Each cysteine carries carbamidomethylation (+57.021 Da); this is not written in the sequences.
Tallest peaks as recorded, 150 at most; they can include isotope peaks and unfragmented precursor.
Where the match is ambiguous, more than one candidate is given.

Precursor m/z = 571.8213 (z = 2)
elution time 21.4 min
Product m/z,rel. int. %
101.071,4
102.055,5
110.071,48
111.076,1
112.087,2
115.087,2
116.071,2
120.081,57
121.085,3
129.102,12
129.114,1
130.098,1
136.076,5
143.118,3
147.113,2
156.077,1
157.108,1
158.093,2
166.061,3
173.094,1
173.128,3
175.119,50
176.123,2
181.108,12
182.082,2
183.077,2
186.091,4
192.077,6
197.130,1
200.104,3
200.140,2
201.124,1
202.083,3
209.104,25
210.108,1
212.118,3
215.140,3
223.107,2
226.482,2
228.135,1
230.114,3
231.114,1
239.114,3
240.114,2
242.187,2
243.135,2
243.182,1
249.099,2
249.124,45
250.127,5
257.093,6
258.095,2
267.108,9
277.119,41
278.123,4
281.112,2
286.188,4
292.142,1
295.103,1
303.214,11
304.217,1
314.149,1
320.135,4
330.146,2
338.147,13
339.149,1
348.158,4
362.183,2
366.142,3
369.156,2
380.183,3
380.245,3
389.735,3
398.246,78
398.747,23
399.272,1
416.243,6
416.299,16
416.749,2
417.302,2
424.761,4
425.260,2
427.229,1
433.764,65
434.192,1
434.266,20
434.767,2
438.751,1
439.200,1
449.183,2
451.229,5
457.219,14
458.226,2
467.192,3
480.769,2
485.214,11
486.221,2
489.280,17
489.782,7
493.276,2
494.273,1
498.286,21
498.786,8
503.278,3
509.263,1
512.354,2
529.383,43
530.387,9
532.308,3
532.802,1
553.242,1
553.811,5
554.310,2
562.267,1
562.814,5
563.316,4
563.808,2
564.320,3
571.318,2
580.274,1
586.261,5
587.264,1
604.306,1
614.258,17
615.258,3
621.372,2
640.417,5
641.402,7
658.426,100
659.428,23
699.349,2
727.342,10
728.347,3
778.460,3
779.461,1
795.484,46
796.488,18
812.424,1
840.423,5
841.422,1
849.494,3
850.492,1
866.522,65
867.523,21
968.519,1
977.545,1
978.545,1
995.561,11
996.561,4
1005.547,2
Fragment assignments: 175.12 -> y1+ | 303.21 -> y2+ | 416.30 -> y3+ | 529.38 -> y4+ | 658.43 -> y5+ | 795.48 -> y6+ | 398.25 -> y6++ | 866.52 -> y7+ | 433.76 -> y7++ | 995.56 -> y8+ | 498.29 -> y8++ | 277.12 -> b2+ | 348.16 -> b3+ | 485.21 -> b4+ | 614.26 -> b5+ | 727.34 -> b6+ | 840.42 -> b7+ | 968.52 -> b8+ | 157.11 -> y1-H2O+ | 158.09 -> y1-NH3+ | 286.19 -> y2-NH3+ | 399.27 -> y3-NH3+ | 512.35 -> y4-NH3+ | 640.42 -> y5-H2O+ | 641.40 -> y5-NH3+ | 778.46 -> y6-NH3+ | 389.74 -> y6-NH3++ | 849.49 -> y7-NH3+ | 424.76 -> y7-H2O++ | 977.55 -> y8-H2O+ | 489.28 -> y8-H2O++ | 330.15 -> b3-H2O+ | 249.12 -> a2+ | 457.22 -> a4+ | 586.26 -> a5+ | 699.35 -> a6+ | 562.81 -> prec-H2O++ | 181.11 -> internal AH-CO | 209.10 -> internal AH | 215.14 -> internal EI-CO | 239.11 -> internal HE-CO | 242.19 -> internal IK | 243.14 -> internal EI | 249.10 -> internal HE-H2O | 267.11 -> internal HE | 320.14 -> internal EAH-H2O | 338.15 -> internal EAH | 451.23 -> internal AHEI | 467.19 -> internal EAHE | 493.28 -> internal HEII | 102.06 -> immonium E | 110.07 -> immonium H | 112.09 -> immonium R-NH3 | 120.08 -> immonium F | 129.11 -> immonium R | 111.08 -> immonium H M+1 | 121.09 -> immonium F M+1 | 176.12 -> y1+ M+1 | 210.11 -> internal AH M+1 | 250.13 -> a2+ M+1 | 278.12 -> b2+ M+1 | 304.22 -> y2+ M+1 | 339.15 -> internal EAH M+1 | 398.75 -> y6++ M+1 | 417.30 -> y3+ M+1 | 425.26 -> y7-H2O++ M+1 | 434.27 -> y7++ M+1 | 434.77 -> y7++ M+2 | 458.23 -> a4+ M+1 | 486.22 -> b4+ M+1 | 489.78 -> y8-H2O++ M+1 | 498.79 -> y8++ M+1 | 530.39 -> y4+ M+1 | 563.32 -> prec-H2O++ M+1 | 587.26 -> a5+ M+1 | 615.26 -> b5+ M+1 | 659.43 -> y5+ M+1 | 728.35 -> b6+ M+1 | 779.46 -> y6-NH3+ M+1 | 796.49 -> y6+ M+1 | 841.42 -> b7+ M+1 | 850.49 -> y7-NH3+ M+1 | 867.52 -> y7+ M+1 | 978.55 -> y8-H2O+ M+1 | 996.56 -> y8+ M+1
Top hit: FEAHEIIKR
Estimated confidence: 99%
Calculated mass: 1141.6244 Da
Bonds covered: 8 of 8
From protein: Cell division control protein 53 (CDC53, Q12018)
Organism: Saccharomyces cerevisiae
Cleavage: one end was not made by the enzyme

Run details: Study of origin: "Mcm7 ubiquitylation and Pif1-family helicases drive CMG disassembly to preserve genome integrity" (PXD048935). The specimen is from Saccharomyces cerevisiae. Recorded for this sample: strain: W303 background; material: cell extract immunoprecipitate; time: mid S-phase; extract: IgG immunoprecipitation, gel lane cut into 40 slices. Protease: trypsin. The instrument used was Orbitrap Exploris 480.